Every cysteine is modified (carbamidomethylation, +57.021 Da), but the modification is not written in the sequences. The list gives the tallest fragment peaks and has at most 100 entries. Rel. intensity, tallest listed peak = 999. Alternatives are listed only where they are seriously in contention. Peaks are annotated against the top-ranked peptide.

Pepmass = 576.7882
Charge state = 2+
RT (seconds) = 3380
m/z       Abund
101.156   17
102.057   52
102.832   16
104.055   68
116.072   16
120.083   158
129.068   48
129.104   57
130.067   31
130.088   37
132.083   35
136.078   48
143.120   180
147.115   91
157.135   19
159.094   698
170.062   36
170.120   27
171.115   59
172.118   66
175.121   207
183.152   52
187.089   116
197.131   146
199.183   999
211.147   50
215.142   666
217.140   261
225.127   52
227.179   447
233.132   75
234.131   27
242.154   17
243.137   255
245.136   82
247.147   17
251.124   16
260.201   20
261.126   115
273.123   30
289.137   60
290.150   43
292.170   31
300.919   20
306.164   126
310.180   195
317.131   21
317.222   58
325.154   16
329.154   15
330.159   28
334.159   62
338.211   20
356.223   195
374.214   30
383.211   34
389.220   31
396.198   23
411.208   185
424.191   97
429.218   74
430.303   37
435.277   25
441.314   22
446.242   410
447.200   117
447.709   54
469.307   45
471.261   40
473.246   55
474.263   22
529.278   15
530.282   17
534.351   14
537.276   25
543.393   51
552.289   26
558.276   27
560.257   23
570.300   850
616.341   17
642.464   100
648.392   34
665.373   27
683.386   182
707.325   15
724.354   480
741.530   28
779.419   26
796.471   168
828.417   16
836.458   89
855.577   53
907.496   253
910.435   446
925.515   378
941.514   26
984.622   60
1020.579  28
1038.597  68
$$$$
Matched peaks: a1 = 102.057, Imm-M = 104.055, Imm-F = 120.083, Imm-W = 159.094, y1 = 175.121, a2 = 215.142, b2-18 = 225.127, b2 = 243.137, y2-17 = 273.123, y2 = 290.150, y3 = 389.220, b3-18 = 411.208, b3 = 429.218, y4 = 446.242, b4-18 = 558.276, y5-17 = 560.257, b5 = 707.325, y6 = 724.354, y7 = 910.435
Assignment: EIWFMGVDR [0.99]
Mods: none
Formula: C53H77N13O14S
Matched intensity: 35%
Protein match: BMP family ABC transporter substrate-binding protein (nupN, A0A1D2KQK5)
Protein positions: 254-262
Protein's organism: Brochothrix thermosphacta
Precursor neutral mass: 1151.562 Da
Probably co-isolated: MLAGMNVFIR, charge 2, m/z 576.31; its peaks: b2 = 245.136, y3 = 435.277, y5 = 648.392, y7 = 836.458, y8 = 907.496, y9 = 1020.579

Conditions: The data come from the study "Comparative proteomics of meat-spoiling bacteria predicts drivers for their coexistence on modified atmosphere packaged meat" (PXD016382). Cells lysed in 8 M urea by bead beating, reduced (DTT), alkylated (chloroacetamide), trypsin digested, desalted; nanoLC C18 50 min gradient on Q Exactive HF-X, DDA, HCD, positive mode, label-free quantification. Sample conditions: material: bacterial cells; medium: meat simulation medium; time: exponential growth phase. The protein sample was treated with trypsin for digestion. Instrument = Q Exactive HF-X; fragmentation = HCD.